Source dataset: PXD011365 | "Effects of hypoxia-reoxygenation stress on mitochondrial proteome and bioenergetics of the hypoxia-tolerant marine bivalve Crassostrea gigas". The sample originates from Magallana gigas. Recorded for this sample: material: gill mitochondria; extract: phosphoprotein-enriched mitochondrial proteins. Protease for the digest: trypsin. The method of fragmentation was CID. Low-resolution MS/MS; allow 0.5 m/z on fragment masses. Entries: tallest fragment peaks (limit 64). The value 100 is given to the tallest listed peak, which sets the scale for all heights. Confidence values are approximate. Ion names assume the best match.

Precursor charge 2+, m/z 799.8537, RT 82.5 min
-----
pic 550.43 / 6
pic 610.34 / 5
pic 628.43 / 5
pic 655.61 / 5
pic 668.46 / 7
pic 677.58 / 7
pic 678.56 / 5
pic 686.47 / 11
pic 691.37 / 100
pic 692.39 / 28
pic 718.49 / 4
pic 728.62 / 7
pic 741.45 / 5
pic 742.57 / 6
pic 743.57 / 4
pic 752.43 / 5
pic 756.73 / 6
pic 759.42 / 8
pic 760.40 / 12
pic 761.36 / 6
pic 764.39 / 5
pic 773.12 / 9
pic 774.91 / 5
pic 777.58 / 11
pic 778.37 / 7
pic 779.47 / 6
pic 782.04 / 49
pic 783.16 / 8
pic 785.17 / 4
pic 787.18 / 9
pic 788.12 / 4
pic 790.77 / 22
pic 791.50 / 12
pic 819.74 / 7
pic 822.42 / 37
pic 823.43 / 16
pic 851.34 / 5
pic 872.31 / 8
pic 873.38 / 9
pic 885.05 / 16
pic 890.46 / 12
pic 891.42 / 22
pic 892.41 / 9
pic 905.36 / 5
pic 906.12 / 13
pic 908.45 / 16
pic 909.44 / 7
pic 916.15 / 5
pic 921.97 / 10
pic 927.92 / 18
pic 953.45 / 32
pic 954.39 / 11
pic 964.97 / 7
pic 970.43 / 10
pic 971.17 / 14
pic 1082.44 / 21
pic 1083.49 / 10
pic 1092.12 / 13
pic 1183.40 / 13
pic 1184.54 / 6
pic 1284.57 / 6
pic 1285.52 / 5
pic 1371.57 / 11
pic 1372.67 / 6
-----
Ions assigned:
691.37: y5
822.42: y6
953.45: y7
1082.44: y8
1183.40: y9
1284.57: y10
1371.57: y11
686.47: y11^2+
908.45: b8
628.43: b6-H2O
759.42: b7-H2O
760.40: b7-NH3
890.46: b8-H2O
891.42: b8-NH3
790.77: p-H2O^2+
692.39: y5 M+1
761.36: b7-NH3 M+1
823.43: y6 M+1
892.41: b8-NH3 M+1
909.44: b8 M+1
954.39: y7 M+1
1083.49: y8 M+1
1184.54: y9 M+1
1285.52: y10 M+1
1372.67: y11 M+1
Best match: LNSTTEMMPC[Propionamide]SWK
Conf.: moderate
Precursor neutral mass: 1597.693 Da